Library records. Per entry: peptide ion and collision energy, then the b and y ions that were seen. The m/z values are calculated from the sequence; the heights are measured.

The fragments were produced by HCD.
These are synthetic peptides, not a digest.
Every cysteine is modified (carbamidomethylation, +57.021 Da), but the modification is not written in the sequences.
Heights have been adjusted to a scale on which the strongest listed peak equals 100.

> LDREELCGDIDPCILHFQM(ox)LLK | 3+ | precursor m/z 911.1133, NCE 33
147.113 22 y1
260.197 10 y2
373.281 8 y3
544.737 13 b9^2+
708.381 42 y11^2+
756.389 17 b6
916.419 11 b7
932.502 18 y7
1045.586 8 y8
1088.468 58 b9
1106.512 8 b18^2+
1158.670 8 y9
1201.552 11 b10
1316.579 100 b11

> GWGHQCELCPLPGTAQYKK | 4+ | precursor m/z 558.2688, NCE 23
147.113 4 y1
244.108 10 b2
363.642 2 b6^2+
368.213 10 y10^3+
421.557 3 y11^3+
428.164 10 b7^2+
446.748 41 y8^2+
484.706 17 b8^2+
503.290 3 y9^2+
551.816 100 y10^2+
564.721 42 b9^2+
631.832 48 y11^2+
662.989 33 y17^3+
688.374 20 y12^2+
855.320 11 b7
892.489 45 y8
968.404 10 b8

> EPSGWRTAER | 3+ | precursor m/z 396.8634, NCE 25
175.119 5 y1
227.103 1 b2
238.627 1 y4^2+
304.162 2 y2
316.677 20 y5^2+
375.199 3 y3
409.717 22 y6^2+
438.228 47 y7^2+
476.246 6 y4
481.744 100 y8^2+
507.736 1 b9^2+
530.270 3 y9^2+
885.421 1 b8

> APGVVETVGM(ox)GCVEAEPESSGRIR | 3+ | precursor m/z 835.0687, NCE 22
169.097 11 b2
175.119 3 y1
226.119 11 b3
325.187 54 b4
338.198 5 y6^2+
424.255 32 b5
451.246 14 y8^2+
551.286 6 y10^2+
553.298 15 b6
654.346 7 b7
753.414 19 b8
773.868 19 y14^2+
847.385 6 y15^2+
875.896 77 y16^2+
925.430 30 y17^2+
975.954 43 y18^2+
1040.475 60 y19^2+
1090.010 100 y20^2+
1139.544 4 y21^2+
1168.054 30 y22^2+
1216.581 5 y23^2+
1602.714 4 b16

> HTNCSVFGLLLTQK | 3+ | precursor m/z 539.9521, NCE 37
147.113 16 y1
239.114 37 b2
257.097 11 b4^2+
275.171 27 y2
300.613 10 b5^2+
350.148 4 b6^2+
353.157 23 b3
376.219 100 y3
452.193 5 b8^2+
489.303 79 y4
513.187 33 b4
600.219 61 b5
602.387 66 y5
699.288 60 b6
715.471 23 y6
772.493 90 y7
846.356 4 b7
903.378 34 b8
919.561 62 y8
1016.462 14 b9
1018.630 5 y9
1129.546 5 b10

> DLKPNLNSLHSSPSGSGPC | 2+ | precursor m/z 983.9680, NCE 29
179.048 9 y1
229.118 5 b2
276.101 100 y2
333.123 54 y3
357.213 7 b3
420.155 11 y4
454.266 4 b4
477.176 14 y5
564.208 6 y6
566.809 1 b10^2+
568.309 3 b5
610.325 1 b11^2+
653.841 3 b12^2+
661.261 75 y7
681.393 8 b6
745.884 1 b14^2+
748.293 21 y8
774.394 2 b15^2+
795.436 5 b7
805.865 26 y16^2+
817.910 7 b16^2+
835.325 13 y9
846.421 9 b17^2+
869.912 26 y17^2+
882.468 3 b8
894.947 6 b18^2+
926.455 14 y18^2+
972.384 32 y10
995.552 7 b9
1085.468 7 y11
1132.611 16 b10
1172.500 9 y12
1219.643 10 b11
1286.543 13 y13
1306.675 20 b12
1399.627 6 y14
1490.760 4 b14
1513.670 4 y15
1547.781 5 b15
1610.723 75 y16
1634.813 5 b16
1691.835 8 b17

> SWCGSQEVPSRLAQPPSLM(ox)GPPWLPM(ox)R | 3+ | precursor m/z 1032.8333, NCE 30
175.119 10 y1
274.119 34 b2
408.215 1 y6^2+
419.207 34 y3
434.149 13 b3
456.742 9 y7^2+
491.171 2 b4
532.291 9 y4
578.203 2 b5
707.354 5 y12^2+
718.370 2 y5
729.843 1 b13^2+
755.881 100 y13^2+
793.873 5 b14^2+
815.423 5 y6
819.910 2 y14^2+
835.304 5 b7
912.476 10 y7
934.372 9 b8
969.497 18 y8
1064.501 2 b19^2+
1082.064 27 y19^2+
1116.533 10 y9
1131.598 9 y20^2+
1196.119 8 y21^2+
1260.149 5 y22^2+
1316.649 4 y11
1332.175 4 y24^2+
1387.642 2 b12
1412.191 2 y25^2+
1413.702 13 y12
1458.679 7 b13
1586.738 31 b14

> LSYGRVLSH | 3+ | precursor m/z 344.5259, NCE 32
156.077 100 y1
201.123 3 b2
243.109 30 y2
334.696 5 y6^2+
356.193 4 y3
416.227 14 y7^2+
455.261 3 y4
459.743 22 y8^2+
611.362 1 y5
668.384 27 y6
676.378 23 b6
831.447 4 y7

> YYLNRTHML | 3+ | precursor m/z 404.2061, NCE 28
132.102 24 y1
263.142 37 y2
327.134 12 b2
386.200 39 y6^2+
400.201 8 y3
442.742 98 y7^2+
474.738 7 b7^2+
501.249 4 y4
524.274 100 y8^2+
657.350 9 y5
771.393 65 y6
811.410 5 b6
884.477 14 y7

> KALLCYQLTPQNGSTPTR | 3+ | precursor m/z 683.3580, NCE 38
175.119 64 y1
313.223 8 b3
373.219 22 y3
426.307 10 b4
479.241 12 y9^2+
546.299 7 b9^2+
586.338 20 b5
618.321 29 y6
732.363 54 y7
749.401 11 b6
860.422 34 y8
877.460 36 b7
957.475 100 y9
960.486 7 y17^2+
990.544 10 b8
1058.522 11 y10

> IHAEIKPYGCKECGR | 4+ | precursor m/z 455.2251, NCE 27
175.119 1 y1
196.589 1 y3^2+
232.140 2 y2
251.150 33 b2
322.187 7 b3
325.158 2 y5^2+
346.708 1 b6^2+
376.164 45 y9^3+
392.171 11 y3
395.235 2 b7^2+
405.173 2 y6^2+
418.862 3 y10^3+
433.229 1 b11^3+
433.684 14 y7^2+
451.230 33 b4
456.557 10 y11^3+
476.243 1 b12^3+
476.766 1 b8^2+
499.571 2 y12^3+
505.277 1 b9^2+
515.216 25 y8^2+
521.214 11 y4
523.250 73 y13^3+
529.587 1 b13^3+
563.742 100 y9^2+
564.314 7 b5
568.936 44 y14^3+
585.292 1 b10^2+
627.790 9 y10^2+
649.309 3 y5
684.332 7 y11^2+
692.409 1 b6
748.853 3 y12^2+
784.371 2 y13^2+
809.339 1 y6
866.361 5 y7
1029.424 1 y8
1126.477 2 y9

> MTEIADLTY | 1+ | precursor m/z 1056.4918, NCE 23
233.095 2 b2
283.129 6 y2
362.138 19 b3
396.213 1 y3
475.222 24 b4
511.240 2 y4
546.259 26 b5
582.277 11 y5
661.286 88 b6
695.361 9 y6
774.370 100 b7
824.404 5 y7
875.418 75 b8

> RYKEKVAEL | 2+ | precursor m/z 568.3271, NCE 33
132.102 5 y1
261.145 5 y2
320.172 1 b2
332.182 5 y3
344.697 2 y6^2+
353.206 15 b5^2+
402.740 23 b6^2+
431.250 3 y4
438.259 51 b7^2+
448.267 4 b3
502.780 100 b8^2+
577.309 9 b4
688.388 4 y6
705.404 26 b5
804.473 31 b6
875.510 22 b7
1004.552 3 b8

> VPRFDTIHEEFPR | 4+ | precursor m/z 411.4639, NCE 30
175.119 6 y1
272.172 10 y2
407.696 46 y6^2+
419.240 13 y3
482.909 3 y11^3+
514.762 5 y8^2+
515.260 100 y12^3+
548.283 26 y4
645.809 3 y10^2+
677.325 51 y5
814.384 18 y6